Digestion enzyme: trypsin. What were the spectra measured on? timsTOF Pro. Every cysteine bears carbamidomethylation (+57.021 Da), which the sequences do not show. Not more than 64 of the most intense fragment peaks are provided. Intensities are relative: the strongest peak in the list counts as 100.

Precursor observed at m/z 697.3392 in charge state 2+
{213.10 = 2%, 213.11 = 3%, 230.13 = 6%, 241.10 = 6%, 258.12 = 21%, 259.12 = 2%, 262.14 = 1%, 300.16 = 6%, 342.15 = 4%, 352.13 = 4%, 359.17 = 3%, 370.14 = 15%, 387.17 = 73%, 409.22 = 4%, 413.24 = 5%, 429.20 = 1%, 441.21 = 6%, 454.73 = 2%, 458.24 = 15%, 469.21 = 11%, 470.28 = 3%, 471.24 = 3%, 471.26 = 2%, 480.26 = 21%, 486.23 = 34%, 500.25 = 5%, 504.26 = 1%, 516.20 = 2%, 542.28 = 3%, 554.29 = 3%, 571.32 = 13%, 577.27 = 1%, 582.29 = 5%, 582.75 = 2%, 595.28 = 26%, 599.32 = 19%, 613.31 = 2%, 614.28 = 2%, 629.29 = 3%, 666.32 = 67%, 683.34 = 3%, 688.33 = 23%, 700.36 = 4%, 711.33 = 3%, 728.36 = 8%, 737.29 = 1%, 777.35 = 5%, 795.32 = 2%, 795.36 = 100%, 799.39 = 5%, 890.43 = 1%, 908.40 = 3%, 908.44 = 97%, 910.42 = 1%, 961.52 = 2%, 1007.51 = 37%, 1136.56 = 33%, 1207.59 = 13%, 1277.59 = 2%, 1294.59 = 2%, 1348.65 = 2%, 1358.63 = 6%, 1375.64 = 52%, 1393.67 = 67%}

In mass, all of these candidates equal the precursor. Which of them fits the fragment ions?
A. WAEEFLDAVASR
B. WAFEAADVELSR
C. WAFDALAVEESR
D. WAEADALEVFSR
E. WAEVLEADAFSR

Choice E (WAEVLEADAFSR). Ion types: b and y; matched: 7 for A, 3 for B, 3 for C, 7 for D and 17 for E.

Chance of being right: 99%
Peak annotations:
- 795.36: y7
- 908.44: y8
- 387.17: b3
- 666.32: y6
- 1393.67: p
- 1007.51: y9
- 486.23: b4
- 1136.56: y10
- 595.28: y5
- 688.33: p-18^2
- 258.12: b2
- 480.26: y4
- 599.32: b5
- 458.24: a4
- 571.32: a5
- 1207.59: y11
- 728.36: b6
- 300.16: int. AEV
- 230.13: a2
- 413.24: int. AEVL
- 777.35: y7-18
- 799.39: b7
- 409.22: y3
- 700.36: a6
- 359.17: a3
- 471.24: int. EVLE
- 454.73: y8^2
- 577.27: y5-18
- 890.43: y8-18
- 504.26: y9^2
- 429.20: int. LEAD